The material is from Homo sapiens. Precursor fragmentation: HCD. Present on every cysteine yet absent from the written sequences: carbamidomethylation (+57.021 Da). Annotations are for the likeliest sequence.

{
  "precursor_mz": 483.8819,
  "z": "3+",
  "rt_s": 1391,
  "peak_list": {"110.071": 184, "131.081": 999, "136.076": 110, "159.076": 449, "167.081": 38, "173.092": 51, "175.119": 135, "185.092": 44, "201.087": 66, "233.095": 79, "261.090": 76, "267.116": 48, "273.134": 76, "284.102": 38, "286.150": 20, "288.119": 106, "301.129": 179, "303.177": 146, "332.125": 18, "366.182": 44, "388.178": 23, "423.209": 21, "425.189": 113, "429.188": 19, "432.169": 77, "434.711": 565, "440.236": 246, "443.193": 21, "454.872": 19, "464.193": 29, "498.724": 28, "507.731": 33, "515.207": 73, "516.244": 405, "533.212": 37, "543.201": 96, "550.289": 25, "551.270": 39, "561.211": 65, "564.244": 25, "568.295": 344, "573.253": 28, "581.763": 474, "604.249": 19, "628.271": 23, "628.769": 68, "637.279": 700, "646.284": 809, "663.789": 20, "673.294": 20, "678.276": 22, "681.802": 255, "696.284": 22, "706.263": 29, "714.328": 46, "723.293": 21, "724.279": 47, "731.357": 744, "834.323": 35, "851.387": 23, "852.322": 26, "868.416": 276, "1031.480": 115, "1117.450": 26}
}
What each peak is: 175.119 y1, 303.177 y2, 440.236 y3, 568.295 y4, 731.357 y5, 366.182 y5(2+), 868.416 y6, 434.711 y6(2+), 1031.480 y7, 516.244 y7(2+), 581.763 y8(2+), 388.178 y8(3+), 646.284 y9(2+), 681.802 y10(2+), 454.872 y10(3+), 159.076 b2, 288.119 b3, 286.150 y2-17, 423.209 y3-17, 551.270 y4-17, 714.328 y5-17, 851.387 y6-17, 507.731 y7-17(2+), 573.253 y8-17(2+), 637.279 y9-18(2+), 673.294 y10-17(2+), 131.081 a2, 173.092 internal AE-28, 201.087 internal AE, 233.095 internal EM-28, 261.090 internal EM, 273.134 internal YH-28, 301.129 internal YH, 332.125 internal AEM, 429.188 internal HYQ, 432.169 internal MYH, 464.193 internal YHY, 561.211 internal EMYH, 110.071 immonium H, 136.076 immonium Y
Possible sequences:
- SAEMYHYQHQR - 0.99
Elemental formula: C62H88N20O19S
Calculated mass: 1448.6255 Da
Explained intensity: 90%
Backbone bonds with an ion: 10 of 10
Protein match: Neural proliferation differentiation and control protein 1 (NPDC1, Q9NQX5)
Location: 245-255
Neutral mass: 1448.624 Da
Order taken from the database: none